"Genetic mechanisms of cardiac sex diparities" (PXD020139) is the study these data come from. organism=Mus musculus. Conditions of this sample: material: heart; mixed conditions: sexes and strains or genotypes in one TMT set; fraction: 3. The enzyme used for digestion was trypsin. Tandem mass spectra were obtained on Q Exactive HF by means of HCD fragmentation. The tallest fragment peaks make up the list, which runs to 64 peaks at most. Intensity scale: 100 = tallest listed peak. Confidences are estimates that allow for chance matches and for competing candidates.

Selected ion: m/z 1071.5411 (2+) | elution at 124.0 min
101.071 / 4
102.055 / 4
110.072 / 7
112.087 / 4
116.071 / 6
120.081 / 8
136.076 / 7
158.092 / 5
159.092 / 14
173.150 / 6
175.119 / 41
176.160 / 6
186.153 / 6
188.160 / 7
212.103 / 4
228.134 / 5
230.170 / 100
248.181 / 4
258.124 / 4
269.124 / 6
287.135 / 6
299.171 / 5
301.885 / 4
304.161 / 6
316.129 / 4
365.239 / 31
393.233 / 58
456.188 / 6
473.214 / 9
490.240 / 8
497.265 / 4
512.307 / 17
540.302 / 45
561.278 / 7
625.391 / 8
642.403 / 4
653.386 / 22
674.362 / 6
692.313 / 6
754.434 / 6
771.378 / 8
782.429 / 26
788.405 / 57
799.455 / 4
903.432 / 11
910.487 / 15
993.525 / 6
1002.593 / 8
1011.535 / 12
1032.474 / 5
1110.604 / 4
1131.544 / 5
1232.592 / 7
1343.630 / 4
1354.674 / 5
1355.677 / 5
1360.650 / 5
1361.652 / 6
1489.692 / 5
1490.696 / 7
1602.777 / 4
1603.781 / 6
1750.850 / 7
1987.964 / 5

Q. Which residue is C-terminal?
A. R (arginine).

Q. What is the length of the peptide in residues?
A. Its length is 15 residues.

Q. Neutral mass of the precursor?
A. 2141.068 Da, found by subtracting 1.00728 from the m/z and multiplying the difference by 2.

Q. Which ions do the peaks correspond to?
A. 101.07 [immonium Q]; 102.06 [immonium E]; 112.09 [immonium R-NH3]; 120.08 [immonium F]; 136.08 [immonium Y]; 158.09 [y1-NH3]; 159.09 [immonium W]; 175.12 [y1]; 228.13 [int. NL]; 230.17 [intact tag]; 258.12 [int. AW]; 287.14 [y2-NH3]; 299.17 [int. NLA]; 304.16 [y2]; 316.13 [int. WE]; 365.24 [a1]; 393.23 [b1]; 473.21 [y3-NH3]; 490.24 [y3]; 512.31 [a2]; 540.30 [b2]; 561.28 [y4]; 625.39 [a3]; 653.39 [b3]; 674.36 [y5]; 754.43 [a4]; 771.38 [y6-NH3]; 782.43 [b4]; 788.41 [y6]; 903.43 [y7]; 910.49 [b5]; 993.53 [b6-H2O]; 1011.54 [b6]; 1032.47 [y8]; 1110.60 [b7]; 1131.54 [y9]; 1232.59 [y10]; 1343.63 [y11-NH3]; 1354.67 [b9]; 1355.68 [b9 13C]; 1360.65 [y11]; 1361.65 [y11 13C]; 1489.69 [y12]; 1490.70 [y12 13C]; 1602.78 [y13]; 1603.78 [y13 13C]

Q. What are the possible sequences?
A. (+229.16)-YFLEQTVEDNLAWER (99%)

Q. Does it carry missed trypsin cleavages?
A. No missed cleavages.

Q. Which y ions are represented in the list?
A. y1, y2, y3, y4, y5, y6, y7, y8, y9, y10, y11, y12 and y13.